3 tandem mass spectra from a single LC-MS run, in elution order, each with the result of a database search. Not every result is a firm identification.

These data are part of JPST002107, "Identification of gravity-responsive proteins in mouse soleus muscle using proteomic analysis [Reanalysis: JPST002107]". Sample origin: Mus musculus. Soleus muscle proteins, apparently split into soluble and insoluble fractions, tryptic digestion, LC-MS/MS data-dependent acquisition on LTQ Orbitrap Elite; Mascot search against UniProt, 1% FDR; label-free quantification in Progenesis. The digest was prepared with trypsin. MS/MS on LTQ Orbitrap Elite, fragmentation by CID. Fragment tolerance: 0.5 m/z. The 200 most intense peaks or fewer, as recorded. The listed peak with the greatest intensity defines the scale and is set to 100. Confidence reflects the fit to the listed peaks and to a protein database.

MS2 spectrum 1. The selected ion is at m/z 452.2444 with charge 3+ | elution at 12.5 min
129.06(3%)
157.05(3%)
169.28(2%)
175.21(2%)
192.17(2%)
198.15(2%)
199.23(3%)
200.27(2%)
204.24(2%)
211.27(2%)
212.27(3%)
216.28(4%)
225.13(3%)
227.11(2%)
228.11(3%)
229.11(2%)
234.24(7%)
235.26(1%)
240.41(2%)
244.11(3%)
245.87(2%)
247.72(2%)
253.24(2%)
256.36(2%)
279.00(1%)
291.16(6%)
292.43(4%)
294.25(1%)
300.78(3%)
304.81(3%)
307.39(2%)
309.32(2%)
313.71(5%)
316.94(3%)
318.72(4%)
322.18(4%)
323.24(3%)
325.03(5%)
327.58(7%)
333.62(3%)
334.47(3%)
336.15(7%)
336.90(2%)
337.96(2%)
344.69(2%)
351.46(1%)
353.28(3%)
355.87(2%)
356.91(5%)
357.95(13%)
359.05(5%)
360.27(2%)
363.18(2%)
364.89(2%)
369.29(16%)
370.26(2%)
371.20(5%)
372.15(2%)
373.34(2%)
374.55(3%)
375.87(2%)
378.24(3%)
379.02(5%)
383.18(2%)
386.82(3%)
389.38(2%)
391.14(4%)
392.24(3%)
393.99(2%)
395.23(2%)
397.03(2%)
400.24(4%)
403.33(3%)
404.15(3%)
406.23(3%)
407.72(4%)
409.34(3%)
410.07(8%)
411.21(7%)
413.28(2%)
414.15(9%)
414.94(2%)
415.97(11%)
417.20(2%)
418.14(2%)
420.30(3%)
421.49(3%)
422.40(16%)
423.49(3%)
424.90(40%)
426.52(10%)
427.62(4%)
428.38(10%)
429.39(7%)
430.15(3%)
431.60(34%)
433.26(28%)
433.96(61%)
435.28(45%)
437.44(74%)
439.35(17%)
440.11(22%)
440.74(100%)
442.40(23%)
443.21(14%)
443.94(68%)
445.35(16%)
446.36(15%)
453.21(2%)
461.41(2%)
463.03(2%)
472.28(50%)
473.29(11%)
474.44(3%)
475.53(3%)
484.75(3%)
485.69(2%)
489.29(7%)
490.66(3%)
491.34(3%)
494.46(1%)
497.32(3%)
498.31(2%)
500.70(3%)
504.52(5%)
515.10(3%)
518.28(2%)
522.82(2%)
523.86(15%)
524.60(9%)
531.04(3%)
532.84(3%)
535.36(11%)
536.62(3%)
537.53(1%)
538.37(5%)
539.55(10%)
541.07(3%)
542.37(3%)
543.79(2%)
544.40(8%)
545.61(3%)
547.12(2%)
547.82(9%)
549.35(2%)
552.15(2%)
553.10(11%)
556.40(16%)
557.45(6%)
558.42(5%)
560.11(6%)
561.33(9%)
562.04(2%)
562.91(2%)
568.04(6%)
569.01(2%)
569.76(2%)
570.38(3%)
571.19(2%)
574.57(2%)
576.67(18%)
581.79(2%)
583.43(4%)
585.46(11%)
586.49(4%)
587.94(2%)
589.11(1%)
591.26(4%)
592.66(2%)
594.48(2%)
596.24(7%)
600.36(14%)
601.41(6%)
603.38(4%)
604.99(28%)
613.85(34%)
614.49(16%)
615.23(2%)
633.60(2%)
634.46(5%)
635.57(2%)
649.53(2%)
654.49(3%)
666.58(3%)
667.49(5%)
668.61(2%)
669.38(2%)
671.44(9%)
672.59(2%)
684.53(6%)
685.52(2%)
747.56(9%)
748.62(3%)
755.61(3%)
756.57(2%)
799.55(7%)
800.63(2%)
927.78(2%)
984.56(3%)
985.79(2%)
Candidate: SRIDQAQKH(+57.02)SK
How sure: 0.55
Close rivals: SRIDQAQK(+57.02)HSK (prob. 0.20)
Same sequence; the site is what is uncertain.
Fragment matches for the first candidate:
| m/z | ion |
|---|---|
| 234.24 | y2 |
| 244.11 | b2 |
| 428.38 | y3 |
| 442.40 | y7^2 |
| 472.28 | b4 |
| 473.29 | b4 isotope |
| 556.40 | y4 or y9^2 |
| 561.33 | b9^2 |
| 600.36 | b5 |
| 601.41 | b5 isotope |
| 604.99 | b10^2 |
| 671.44 | b6 |
| 672.59 | b6 isotope |

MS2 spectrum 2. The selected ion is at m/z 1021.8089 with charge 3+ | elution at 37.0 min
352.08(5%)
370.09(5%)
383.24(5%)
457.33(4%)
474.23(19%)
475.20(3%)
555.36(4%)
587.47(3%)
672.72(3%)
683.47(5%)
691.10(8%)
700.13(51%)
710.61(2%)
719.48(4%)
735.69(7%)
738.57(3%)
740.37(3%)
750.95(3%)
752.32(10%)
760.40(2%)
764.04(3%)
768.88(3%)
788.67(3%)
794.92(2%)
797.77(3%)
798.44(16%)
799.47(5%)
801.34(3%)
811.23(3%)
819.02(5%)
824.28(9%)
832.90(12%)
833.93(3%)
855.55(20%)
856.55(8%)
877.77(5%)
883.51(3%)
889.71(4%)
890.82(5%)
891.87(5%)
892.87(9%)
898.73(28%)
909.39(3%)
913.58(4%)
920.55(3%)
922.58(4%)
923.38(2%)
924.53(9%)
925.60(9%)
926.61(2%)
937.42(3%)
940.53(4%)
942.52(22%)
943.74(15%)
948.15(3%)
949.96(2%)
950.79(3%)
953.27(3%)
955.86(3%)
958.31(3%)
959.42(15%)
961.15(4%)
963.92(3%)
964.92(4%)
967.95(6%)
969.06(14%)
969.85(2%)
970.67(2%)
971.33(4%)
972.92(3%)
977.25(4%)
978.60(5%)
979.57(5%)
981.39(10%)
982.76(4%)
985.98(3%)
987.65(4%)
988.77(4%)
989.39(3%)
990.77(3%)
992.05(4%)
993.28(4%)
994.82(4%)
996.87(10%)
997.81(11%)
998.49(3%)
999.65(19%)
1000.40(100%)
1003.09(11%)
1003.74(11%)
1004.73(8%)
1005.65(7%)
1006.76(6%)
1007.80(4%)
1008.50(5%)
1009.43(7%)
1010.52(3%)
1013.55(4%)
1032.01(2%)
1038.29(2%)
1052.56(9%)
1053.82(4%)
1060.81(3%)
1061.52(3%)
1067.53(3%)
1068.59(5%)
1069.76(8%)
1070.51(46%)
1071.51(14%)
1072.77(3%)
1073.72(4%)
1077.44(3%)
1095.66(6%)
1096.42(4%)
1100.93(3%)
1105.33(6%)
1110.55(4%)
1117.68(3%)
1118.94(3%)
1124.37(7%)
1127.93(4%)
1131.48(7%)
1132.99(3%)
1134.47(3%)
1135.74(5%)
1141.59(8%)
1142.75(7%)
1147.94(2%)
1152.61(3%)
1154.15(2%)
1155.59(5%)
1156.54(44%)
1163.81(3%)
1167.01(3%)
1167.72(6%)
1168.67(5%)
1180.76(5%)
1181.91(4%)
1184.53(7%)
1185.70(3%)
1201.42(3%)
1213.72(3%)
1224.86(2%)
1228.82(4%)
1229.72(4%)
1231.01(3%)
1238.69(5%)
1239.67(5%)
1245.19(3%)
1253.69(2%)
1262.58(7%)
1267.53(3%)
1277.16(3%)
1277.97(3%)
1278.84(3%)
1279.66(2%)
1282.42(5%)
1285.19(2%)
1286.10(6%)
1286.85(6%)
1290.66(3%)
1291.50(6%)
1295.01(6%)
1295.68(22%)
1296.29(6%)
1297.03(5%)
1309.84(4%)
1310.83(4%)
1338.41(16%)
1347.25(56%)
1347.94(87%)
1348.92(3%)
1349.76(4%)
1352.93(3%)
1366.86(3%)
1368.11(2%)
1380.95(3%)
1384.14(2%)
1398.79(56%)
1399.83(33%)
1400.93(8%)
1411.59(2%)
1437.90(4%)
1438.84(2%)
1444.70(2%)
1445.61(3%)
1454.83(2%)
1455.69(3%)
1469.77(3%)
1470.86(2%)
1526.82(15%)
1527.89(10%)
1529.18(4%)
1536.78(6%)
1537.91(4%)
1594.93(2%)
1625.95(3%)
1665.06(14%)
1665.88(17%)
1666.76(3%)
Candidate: no peptide assigned

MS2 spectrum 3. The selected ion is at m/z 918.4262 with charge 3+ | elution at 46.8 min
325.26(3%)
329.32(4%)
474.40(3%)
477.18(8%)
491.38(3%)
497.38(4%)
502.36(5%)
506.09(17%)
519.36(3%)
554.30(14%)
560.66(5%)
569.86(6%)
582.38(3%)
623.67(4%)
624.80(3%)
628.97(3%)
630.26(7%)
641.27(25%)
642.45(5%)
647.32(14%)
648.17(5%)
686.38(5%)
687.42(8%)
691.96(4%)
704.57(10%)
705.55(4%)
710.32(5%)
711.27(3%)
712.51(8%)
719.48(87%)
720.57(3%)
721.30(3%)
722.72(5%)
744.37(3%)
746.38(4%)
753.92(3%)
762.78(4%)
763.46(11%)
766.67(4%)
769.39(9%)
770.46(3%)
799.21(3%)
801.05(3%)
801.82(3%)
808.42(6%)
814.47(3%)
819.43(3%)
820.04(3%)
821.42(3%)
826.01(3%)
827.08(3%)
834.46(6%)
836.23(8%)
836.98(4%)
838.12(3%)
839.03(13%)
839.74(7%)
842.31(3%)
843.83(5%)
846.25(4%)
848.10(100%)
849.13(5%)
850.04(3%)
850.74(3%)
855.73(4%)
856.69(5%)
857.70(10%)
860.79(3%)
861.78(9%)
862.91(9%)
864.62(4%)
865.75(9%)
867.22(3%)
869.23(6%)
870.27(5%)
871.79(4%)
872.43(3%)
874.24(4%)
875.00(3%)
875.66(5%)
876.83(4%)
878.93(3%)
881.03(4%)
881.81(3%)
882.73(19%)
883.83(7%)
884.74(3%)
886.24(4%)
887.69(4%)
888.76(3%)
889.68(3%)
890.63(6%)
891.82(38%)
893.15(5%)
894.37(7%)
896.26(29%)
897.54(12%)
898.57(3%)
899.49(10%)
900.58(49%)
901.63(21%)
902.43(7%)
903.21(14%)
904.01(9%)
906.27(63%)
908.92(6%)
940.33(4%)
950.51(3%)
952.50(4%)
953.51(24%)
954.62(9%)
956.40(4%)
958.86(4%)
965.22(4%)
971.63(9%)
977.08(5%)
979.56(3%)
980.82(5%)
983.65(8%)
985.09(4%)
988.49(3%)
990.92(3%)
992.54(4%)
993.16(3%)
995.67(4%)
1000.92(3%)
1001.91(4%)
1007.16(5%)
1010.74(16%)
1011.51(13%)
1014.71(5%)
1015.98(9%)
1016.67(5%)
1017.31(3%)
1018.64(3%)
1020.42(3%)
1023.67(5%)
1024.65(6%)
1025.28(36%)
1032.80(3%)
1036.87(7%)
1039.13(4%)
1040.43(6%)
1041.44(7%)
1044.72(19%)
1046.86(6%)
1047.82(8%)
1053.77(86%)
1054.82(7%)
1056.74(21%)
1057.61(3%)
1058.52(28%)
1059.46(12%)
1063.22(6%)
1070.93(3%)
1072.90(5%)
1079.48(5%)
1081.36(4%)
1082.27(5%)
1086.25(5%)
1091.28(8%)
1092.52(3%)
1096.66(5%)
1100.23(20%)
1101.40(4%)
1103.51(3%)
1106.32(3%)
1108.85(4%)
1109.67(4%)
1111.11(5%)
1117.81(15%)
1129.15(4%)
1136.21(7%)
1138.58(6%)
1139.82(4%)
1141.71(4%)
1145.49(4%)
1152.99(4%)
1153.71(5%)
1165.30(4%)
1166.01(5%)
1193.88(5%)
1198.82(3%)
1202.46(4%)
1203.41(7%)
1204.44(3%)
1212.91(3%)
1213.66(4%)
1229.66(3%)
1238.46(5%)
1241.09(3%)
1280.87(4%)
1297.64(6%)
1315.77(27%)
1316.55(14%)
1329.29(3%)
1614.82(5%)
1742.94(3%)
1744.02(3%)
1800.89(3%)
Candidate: GFT(+79.97)GLQGLPGPPGPSGDQGASGPAGPSGPR
How sure: 0.20
Close rivals: GFTGLQGLPGPPGPS(+79.97)GDQGASGPAGPSGPR (prob. 0.10)
Same sequence; the site is what is uncertain.
Fragment matches for the first candidate:
| m/z | ion |
|---|---|
| 329.32 | y3 |
| 506.09 | y12^2 |
| 641.27 | y7 |
| 642.45 | y7 isotope |
| 882.73 | y10 |
| 883.83 | y10 isotope |
| 891.82 | b19-H2O^2 |
| 900.58 | b19^2 |
| 953.51 | y11 |
| 954.62 | y11 isotope |
| 1010.74 | y12 |
| 1138.58 | y13 |
| 1800.89 | b19 |